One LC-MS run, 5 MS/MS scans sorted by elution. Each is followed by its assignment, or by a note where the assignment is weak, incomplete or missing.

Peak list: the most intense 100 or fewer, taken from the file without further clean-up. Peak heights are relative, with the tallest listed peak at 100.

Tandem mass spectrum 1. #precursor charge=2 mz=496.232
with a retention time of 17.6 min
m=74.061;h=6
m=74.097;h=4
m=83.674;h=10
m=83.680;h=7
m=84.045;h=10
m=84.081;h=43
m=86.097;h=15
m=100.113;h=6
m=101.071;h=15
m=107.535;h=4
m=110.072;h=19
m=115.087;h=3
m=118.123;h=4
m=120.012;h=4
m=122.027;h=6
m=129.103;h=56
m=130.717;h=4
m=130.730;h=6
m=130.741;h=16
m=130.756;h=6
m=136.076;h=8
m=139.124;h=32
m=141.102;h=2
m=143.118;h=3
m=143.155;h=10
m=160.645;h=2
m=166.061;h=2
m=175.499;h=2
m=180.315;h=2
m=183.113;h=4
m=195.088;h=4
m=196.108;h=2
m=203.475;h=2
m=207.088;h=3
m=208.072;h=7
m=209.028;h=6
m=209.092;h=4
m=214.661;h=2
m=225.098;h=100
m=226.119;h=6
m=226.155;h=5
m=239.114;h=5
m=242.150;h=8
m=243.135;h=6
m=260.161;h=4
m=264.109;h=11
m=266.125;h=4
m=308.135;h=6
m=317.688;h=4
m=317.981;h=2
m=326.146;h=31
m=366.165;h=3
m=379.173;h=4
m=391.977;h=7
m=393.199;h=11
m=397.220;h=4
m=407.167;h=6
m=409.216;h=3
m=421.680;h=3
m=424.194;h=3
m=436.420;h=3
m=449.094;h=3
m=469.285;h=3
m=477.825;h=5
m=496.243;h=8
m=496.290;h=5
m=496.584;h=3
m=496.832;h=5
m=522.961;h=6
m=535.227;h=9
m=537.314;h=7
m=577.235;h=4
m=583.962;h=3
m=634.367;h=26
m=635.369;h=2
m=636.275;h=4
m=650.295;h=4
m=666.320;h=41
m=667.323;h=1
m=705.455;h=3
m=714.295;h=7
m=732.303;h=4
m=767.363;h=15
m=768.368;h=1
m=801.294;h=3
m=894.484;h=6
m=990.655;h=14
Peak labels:
- 260.16: y2 +QI
- 397.22: y3 +H
- 666.32: y6 +PGD
- 767.36: y7 +T
- 225.10: b2 +SH
- 326.15: b3 +T
- 732.30: b7
- 242.15: y2-H2O
- 243.14: y2-NH3
- 207.09: b2-H2O
- 308.14: b3-H2O
- 577.24: b6-H2O
- 714.30: b7-H2O
- 421.68: b8-H2O++
- 407.17: internal PGDH
- 535.23: internal PGDHQ
- 74.06: immonium T
- 84.05: immonium Q-NH3
- 86.10: immonium L/I
- 101.07: immonium Q
- 110.07: immonium H
- 667.32: y6 iso1
- 768.37: y7 iso1
Potential peptides: {"SHTPGDHQI": 0.99}
Share of listed intensity explained: 41%; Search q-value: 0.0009; Protein's organism: Homo sapiens

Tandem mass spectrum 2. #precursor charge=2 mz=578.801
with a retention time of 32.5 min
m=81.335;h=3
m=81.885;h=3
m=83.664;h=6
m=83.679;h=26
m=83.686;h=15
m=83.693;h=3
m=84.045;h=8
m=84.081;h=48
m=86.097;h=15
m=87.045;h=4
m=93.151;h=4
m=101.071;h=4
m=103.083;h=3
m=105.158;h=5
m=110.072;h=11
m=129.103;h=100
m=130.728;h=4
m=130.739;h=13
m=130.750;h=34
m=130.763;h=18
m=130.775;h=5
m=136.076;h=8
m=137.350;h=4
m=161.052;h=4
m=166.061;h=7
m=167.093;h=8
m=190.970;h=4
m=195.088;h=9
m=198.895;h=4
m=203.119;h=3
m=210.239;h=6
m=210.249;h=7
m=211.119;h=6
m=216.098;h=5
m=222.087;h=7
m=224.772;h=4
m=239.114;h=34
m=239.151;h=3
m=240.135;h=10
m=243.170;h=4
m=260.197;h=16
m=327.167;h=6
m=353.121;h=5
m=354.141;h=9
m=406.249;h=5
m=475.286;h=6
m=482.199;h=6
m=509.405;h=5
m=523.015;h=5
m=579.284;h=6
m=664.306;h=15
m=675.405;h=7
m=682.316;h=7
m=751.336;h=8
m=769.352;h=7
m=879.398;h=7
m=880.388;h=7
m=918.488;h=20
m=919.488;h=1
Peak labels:
- 260.20: y2 +KL
- 475.29: y4 +SQ
- 675.41: y6 +SI
- 918.49: y8 +DQ
- 239.11: b2 +TH
- 354.14: b3 +D
- 482.20: b4 +Q
- 682.32: b6 +SI
- 769.35: b7 +S
- 243.17: y2-NH3
- 664.31: b6-H2O
- 751.34: b7-H2O
- 879.40: b8-H2O
- 880.39: b8-NH3
- 211.12: a2
- 84.05: immonium Q-NH3
- 84.08: immonium K-NH3
- 86.10: immonium L/I
- 101.07: immonium Q
- 110.07: immonium H
- 919.49: y8 iso1
Potential peptides: {"THDQSISQKL": 0.99}
Share of listed intensity explained: 40%; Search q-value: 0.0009; Protein's organism: Homo sapiens

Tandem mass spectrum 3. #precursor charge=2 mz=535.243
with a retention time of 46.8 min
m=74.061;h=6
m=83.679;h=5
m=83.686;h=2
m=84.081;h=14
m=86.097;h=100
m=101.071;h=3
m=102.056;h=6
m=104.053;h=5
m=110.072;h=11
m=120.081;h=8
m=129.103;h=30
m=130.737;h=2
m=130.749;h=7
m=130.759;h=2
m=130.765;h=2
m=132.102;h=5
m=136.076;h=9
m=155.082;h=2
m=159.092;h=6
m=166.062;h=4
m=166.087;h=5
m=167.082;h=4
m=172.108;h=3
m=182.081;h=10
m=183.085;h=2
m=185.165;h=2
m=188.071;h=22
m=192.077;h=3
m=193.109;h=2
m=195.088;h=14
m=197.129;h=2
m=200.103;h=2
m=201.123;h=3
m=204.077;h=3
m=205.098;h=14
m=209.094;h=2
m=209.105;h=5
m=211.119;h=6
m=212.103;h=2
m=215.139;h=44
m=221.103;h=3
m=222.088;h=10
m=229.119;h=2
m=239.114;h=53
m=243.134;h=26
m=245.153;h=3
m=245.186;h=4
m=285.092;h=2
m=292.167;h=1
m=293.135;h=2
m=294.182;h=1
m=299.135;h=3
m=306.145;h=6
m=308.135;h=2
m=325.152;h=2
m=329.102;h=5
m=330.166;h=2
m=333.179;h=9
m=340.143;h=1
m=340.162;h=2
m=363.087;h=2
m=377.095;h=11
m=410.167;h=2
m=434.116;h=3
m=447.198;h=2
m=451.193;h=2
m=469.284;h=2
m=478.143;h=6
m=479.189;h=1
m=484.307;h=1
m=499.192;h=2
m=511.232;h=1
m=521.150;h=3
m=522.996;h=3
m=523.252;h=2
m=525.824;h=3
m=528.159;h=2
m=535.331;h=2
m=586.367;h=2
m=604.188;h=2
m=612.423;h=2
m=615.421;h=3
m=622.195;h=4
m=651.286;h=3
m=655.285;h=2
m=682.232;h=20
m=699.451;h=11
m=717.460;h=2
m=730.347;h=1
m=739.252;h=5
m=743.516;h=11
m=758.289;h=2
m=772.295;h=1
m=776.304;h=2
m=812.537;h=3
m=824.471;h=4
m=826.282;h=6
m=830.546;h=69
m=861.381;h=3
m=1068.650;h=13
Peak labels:
- 166.09: y1 +F
- 294.18: y2 +K
- 730.35: y6
- 861.38: y7 +M
- 209.11: b2 +AH
- 340.14: b3 +M
- 776.30: b7
- 758.29: b7-H2O
- 74.06: immonium T
- 84.08: immonium K-NH3
- 104.05: immonium M
- 110.07: immonium H
- 120.08: immonium F
- 136.08: immonium Y
Potential peptides: {"AHMDGTYKF": 0.90}
Share of listed intensity explained: 10%; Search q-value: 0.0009; Protein's organism: Homo sapiens
Probable second peptide in the scan: THSKRTLLI, 2+, precursor 534.83. Ions: y1 132.10, b2 239.11, y2 245.19, y5 615.42, y6 743.52, b7 824.47, y7 830.55

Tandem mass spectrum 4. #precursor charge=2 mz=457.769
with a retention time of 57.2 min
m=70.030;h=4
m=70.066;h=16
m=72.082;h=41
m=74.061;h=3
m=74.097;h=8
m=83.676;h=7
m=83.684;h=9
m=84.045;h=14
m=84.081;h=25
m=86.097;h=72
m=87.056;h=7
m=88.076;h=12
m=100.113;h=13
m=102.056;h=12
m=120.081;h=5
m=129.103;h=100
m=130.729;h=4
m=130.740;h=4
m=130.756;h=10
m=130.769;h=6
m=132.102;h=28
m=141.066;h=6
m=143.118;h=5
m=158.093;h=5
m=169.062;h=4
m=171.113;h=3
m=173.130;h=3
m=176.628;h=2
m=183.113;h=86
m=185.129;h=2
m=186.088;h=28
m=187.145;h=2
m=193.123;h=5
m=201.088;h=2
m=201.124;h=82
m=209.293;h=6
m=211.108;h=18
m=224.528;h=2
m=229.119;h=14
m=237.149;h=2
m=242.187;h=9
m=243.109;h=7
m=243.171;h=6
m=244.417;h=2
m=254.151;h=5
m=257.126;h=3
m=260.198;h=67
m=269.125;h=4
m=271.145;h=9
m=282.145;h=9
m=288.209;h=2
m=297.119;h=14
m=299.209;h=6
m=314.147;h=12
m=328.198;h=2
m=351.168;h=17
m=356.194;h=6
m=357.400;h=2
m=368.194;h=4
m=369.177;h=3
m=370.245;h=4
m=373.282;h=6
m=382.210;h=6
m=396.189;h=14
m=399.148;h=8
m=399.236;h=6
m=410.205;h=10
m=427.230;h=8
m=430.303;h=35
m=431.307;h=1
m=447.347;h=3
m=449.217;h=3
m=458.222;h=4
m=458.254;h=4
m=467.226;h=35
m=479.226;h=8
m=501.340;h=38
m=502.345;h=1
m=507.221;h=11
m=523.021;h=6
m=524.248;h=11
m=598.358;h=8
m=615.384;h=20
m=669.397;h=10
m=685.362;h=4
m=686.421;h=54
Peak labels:
- 132.10: y1 +L
- 260.20: y2 +K
- 373.28: y3 +I
- 430.30: y4 +G
- 501.34: y5 +A
- 615.38: y6 +N
- 686.42: y7 +A
- 229.12: b2 +EV
- 242.19: y2-H2O
- 243.17: y2-NH3
- 598.36: y6-NH3
- 669.40: y7-NH3
- 211.11: b2-H2O
- 282.15: b3-H2O
- 396.19: b4-H2O
- 467.23: b5-H2O
- 524.25: b6-H2O
- 102.06: a1
- 201.12: a2
- 143.12: internal VA-CO
- 158.09: internal AN-CO
- 171.11: internal VA
- 186.09: internal AN
- 243.11: internal NAG
- 257.13: internal ANA
- 299.21: internal GIK
- 314.15: internal ANAG
- 356.19: internal VANA
- 370.25: internal AGIK
- 72.08: immonium V
- 84.05: immonium E-H2O
- 84.08: immonium K-NH3
- 86.10: immonium L/I
- 87.06: immonium N
- 431.31: y4 iso1
- 502.35: y5 iso1
Potential peptides: {"EVANAGIKL": 0.99}
Share of listed intensity explained: 60%; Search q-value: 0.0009; Protein's organism: Homo sapiens

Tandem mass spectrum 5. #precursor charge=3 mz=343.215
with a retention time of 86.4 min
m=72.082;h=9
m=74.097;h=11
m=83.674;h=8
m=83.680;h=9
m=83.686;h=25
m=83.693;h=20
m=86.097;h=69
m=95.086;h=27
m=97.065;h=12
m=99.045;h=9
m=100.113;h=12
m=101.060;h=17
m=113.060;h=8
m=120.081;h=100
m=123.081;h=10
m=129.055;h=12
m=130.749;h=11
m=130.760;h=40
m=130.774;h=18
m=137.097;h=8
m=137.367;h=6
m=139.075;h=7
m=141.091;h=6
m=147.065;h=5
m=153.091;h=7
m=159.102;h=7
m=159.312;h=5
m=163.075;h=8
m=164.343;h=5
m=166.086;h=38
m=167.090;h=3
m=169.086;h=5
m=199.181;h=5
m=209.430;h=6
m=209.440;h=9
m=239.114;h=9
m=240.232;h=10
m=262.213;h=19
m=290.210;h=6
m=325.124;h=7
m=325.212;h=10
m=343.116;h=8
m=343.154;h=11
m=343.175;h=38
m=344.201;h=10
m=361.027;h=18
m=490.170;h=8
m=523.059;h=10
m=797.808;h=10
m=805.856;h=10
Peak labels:
- 166.09: y1 +F
- 239.11: b2 +TH
- 72.08: immonium V
- 86.10: immonium L/I
- 120.08: immonium F
- 167.09: y1 iso1
Potential peptides: {"THGKLVILF": 0.70, "none of these": 0.30}

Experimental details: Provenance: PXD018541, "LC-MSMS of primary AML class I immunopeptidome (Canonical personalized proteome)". This sample is of Homo sapiens origin. Experimental condition: material: leukemic blasts; clinical group: acute myeloid leukemia; extract: MHC class I peptides. No protease was used to prepare these peptides. Tandem mass spectra were obtained on Q Exactive HF.